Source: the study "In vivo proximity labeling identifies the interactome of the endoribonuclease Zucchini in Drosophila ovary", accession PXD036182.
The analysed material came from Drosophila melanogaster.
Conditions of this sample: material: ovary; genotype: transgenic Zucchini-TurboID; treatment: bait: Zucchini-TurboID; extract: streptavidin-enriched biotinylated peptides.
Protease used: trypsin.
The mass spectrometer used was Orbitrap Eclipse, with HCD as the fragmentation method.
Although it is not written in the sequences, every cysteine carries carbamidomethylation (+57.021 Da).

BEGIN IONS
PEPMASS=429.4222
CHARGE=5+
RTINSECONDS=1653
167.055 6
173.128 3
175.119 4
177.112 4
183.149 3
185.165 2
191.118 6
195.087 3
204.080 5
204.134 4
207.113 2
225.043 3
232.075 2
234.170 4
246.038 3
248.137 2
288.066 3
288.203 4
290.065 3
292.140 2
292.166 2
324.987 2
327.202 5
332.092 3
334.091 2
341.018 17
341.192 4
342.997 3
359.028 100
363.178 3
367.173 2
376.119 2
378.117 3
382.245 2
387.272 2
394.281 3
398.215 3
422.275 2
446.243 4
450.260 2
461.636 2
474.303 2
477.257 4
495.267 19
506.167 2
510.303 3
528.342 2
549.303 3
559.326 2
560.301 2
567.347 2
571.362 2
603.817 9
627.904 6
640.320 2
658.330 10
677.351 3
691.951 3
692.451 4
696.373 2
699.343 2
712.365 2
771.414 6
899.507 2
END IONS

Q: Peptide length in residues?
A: Length: 19 residues.

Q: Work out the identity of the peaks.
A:
  204.134 y2
  248.137 y5^2+
  292.140 int PGH
  341.192 y3
  382.245 b4-64
  398.215 y4
  446.243 b4
  450.260 y8^2+
  495.267 y5
  559.326 b5
  560.301 y10^2+
  603.817 y11^2+
  658.330 y6
  677.351 y12^2+
  771.414 y7
  899.507 y8

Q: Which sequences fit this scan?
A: {"M[Oxidation]KIGLCAFSGYKIYPGHGK": "very strong"}

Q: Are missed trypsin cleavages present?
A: Missed after K2 and K12; count 2.

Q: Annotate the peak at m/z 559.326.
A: Peak m/z 559.326 -> b5: the first 5 residues (MKIGL), charge 1+.